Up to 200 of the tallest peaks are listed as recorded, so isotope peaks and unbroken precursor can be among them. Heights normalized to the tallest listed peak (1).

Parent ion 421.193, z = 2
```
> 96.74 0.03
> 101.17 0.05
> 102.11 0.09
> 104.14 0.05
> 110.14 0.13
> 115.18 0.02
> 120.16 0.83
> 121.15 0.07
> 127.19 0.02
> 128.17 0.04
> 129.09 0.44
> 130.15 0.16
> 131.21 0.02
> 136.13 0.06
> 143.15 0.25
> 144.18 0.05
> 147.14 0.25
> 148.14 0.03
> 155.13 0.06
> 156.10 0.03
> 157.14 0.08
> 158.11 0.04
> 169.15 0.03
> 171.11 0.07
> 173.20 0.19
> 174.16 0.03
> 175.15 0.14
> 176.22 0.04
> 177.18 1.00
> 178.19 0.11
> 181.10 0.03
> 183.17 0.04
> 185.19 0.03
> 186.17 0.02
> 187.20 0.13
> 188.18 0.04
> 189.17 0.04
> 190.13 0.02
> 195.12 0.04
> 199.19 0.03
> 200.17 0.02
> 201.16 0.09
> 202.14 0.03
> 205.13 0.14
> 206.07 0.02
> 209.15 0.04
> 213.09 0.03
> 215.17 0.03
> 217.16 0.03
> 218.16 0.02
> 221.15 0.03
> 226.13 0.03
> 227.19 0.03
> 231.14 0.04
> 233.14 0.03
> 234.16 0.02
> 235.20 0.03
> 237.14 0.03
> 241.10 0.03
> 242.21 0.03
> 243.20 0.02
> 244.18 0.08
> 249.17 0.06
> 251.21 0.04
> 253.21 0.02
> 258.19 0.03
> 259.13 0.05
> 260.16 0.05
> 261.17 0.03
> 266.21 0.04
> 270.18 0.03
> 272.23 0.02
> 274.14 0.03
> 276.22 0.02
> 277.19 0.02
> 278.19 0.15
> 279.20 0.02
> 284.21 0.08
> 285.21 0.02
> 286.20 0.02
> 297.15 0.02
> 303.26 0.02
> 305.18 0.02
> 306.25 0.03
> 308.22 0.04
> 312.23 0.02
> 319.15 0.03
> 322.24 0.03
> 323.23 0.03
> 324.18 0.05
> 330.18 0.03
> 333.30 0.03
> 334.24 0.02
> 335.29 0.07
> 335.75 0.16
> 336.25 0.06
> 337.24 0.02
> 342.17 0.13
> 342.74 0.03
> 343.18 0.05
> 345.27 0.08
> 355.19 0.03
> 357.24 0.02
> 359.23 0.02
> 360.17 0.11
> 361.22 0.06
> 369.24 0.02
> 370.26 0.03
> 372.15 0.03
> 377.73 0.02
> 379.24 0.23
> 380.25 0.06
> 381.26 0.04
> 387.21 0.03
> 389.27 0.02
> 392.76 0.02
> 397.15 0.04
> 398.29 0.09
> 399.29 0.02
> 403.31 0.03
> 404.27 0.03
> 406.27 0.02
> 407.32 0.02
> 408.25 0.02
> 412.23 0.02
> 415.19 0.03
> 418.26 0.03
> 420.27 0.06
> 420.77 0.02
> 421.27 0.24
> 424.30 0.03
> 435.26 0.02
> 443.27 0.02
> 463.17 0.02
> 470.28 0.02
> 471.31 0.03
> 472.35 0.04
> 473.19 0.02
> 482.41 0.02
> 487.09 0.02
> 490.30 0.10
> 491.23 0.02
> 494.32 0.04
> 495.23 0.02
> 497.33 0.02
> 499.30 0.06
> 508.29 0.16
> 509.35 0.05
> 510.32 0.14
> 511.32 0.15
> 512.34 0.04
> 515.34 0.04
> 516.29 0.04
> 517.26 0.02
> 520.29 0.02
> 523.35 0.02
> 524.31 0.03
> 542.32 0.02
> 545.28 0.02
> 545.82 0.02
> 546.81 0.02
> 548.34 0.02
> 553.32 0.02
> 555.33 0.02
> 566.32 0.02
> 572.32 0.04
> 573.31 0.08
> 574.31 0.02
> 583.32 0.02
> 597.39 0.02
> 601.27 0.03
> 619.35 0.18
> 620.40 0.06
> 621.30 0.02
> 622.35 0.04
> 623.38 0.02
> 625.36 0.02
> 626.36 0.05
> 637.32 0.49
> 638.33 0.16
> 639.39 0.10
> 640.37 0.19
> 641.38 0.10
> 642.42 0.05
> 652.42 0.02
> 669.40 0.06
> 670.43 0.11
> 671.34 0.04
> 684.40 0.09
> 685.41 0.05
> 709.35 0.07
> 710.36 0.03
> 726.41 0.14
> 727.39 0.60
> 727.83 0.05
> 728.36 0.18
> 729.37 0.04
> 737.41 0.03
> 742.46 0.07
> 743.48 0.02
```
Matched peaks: {"147.14": "y1 +K", "278.19": "y2 +M", "379.24": "y3 +T", "508.29": "y4 +E", "637.32": "y5 +E", "205.13": "b2 +GF", "463.17": "b4 +EE", "129.09": "y1-H2O", "490.30": "y4-H2O", "619.35": "y5-H2O", "187.20": "b2-H2O", "177.18": "a2", "120.16": "F immonium", "380.25": "y3 isotope", "509.35": "y4 isotope", "620.40": "y5-H2O isotope", "638.33": "y5 isotope"}
Proposed sequence: GFEETMK
Posterior probability: 0.99
Modifications: none; Elemental formula: C36H56N8O13S; Theoretical neutral mass: 840.3688 Da; Share of listed intensity explained: 33%; Bonds covered: 5 of 6; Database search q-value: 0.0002; From protein: Uncharacterized protein (Nmar_0269, A9A337); Species: Nitrosopumilus maritimus

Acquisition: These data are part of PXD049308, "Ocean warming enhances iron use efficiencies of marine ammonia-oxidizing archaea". Sample from Nitrosopumilus maritimus SCM1. Conditions of this sample: strain: SCM1; material: whole cells; medium: trace metal clean medium with 1 mM ammonia. Proteolysis: trypsin. Note that the instrument was Orbitrap Fusion. Fragment m/z values are accurate only to about 0.5.